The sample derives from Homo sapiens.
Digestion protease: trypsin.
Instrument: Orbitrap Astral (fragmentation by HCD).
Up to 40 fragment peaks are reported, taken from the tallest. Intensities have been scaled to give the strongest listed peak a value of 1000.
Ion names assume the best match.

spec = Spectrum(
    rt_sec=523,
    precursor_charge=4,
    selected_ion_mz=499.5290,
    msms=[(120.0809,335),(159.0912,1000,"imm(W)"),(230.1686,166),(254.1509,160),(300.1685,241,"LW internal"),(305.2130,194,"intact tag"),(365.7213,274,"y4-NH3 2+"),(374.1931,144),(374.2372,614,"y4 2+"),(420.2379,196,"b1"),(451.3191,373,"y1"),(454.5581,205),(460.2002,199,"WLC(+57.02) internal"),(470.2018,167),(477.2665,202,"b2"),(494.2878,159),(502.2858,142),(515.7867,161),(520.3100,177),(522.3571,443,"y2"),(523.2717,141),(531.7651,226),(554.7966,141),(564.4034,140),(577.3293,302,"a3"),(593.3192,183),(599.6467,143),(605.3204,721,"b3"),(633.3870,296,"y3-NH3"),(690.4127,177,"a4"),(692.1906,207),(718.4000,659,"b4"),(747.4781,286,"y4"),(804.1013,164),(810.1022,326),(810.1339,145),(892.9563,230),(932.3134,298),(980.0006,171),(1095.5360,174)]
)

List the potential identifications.
(+304.21)-DGQLWLC(+57.02)APQAK(+304.21)
Confidence: 0.99

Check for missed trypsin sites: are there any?
Count: 0.

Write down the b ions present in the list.
b1, b2, b3 and b4.